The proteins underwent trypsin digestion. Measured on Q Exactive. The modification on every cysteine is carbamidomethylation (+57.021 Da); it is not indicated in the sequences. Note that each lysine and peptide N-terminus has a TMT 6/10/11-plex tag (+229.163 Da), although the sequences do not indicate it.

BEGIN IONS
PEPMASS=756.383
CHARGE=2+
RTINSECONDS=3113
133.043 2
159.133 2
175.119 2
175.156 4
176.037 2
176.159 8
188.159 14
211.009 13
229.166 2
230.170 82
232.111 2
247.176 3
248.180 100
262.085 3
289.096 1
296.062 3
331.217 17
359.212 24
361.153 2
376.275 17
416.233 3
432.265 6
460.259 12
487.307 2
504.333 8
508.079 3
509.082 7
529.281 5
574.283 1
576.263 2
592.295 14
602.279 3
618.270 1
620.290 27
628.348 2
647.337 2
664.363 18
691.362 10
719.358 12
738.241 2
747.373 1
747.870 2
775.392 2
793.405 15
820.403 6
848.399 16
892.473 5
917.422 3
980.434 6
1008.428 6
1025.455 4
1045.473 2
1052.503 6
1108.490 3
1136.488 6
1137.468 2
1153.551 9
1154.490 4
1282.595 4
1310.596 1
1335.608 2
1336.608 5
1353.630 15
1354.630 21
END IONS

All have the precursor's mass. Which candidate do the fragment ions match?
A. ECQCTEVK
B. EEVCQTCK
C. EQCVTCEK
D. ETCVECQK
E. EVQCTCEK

Best fit: D

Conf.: firm, 99%
Peak annotations: 133.04 imm(C(cam)) | 230.17 whole tag | 331.22 a1 | 359.21 b1 | 361.15 internal TCV | 376.28 y1 | 432.27 a2 | 460.26 b2 | 487.31 y2-NH3 | 504.33 y2 | 592.30 a3 | 602.28 b3-H2O | 620.29 b3 | 647.34 y3-NH3 | 664.36 y3 | 691.36 a4 | 719.36 b4 | 747.37 precursor-H2O++ | 747.87 precursor-NH3++ | 775.39 y4-H2O | 793.41 y4 | 820.40 a5 | 848.40 b5 | 892.47 y5 | 980.43 a6 | 1008.43 b6 | 1052.50 y6 | 1108.49 a7 | 1136.49 b7 | 1153.55 y7